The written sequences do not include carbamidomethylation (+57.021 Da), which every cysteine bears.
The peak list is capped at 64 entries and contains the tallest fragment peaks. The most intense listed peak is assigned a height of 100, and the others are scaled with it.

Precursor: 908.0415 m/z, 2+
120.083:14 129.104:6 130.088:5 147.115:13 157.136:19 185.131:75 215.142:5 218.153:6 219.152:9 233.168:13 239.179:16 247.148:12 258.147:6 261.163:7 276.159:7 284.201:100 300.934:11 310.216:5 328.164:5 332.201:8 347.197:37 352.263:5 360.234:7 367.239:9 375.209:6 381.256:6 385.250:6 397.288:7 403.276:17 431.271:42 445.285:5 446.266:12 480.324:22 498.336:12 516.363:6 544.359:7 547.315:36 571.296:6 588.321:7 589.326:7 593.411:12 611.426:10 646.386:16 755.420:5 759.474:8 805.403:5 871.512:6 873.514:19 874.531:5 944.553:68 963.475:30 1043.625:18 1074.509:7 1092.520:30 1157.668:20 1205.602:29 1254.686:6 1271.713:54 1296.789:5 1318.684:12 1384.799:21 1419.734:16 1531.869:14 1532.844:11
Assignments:
- y1, 147.115
- y2, 276.159
- y3, 347.197
- y4, 446.266
- y5, 547.315
- y6, 646.386
- y7, 759.474
- y8, 873.514
- y9, 944.553
- y10, 1043.625
- y11, 1157.668
- y12, 1271.713
- y13, 1384.799
- y14, 1531.869
- b2, 185.131
- b3, 284.201
- b4, 431.271
- b5, 544.359
- b8, 871.512
- y1-H2O, 129.104
- y1-NH3, 130.088
- y2-H2O, 258.147
- y12-NH3, 1254.686
- b7-NH3, 755.420
- a2, 157.136
- a4, 403.276
- a5, 516.363
- int VF-CO, 219.152
- int FI-CO, 233.168
- int VF, 247.148
- int FI, 261.163
- int NNV, 328.164
- int LVF, 360.234
- int FIN, 375.209
- F immonium, 120.083
Call: ALVFINNVANLVTVAEK
Assignment confidence: probable, 90%
Could also be: nothing close
PTMs: none; Chemical formula: C83H139N21O24; Calculated monoisotopic mass: 1814.0302 Da; Mass error: +21.1 ppm; Explained intensity: 69%; Backbone bonds with an ion: 15 of 16; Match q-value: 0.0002; Protein match: DEAD/DEAH box helicase (RAK27_08325, A0AAW9K1C6); Taxon: Carnobacterium maltaromaticum; Observed mass: 1814.068 Da; Residues the ladder does not order: A1-L2
Probable co-eluting peptide: IAVLTLIEGTTDEEIAK [z=2] - y2 218.153, b4 397.288, b5 498.336, y5 589.326, y7 805.403, y9 963.475, y10 1092.520, y11 1205.602, y12 1318.684, y13 1419.734

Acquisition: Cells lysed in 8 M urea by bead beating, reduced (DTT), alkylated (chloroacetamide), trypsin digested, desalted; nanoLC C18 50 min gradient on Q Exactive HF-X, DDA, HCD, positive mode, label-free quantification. Sample details: material: bacterial cells; medium: meat simulation medium; time: exponential growth phase. The enzyme used for digestion was trypsin. For these measurements the instrument was Q Exactive HF-X and fragmentation was done by HCD.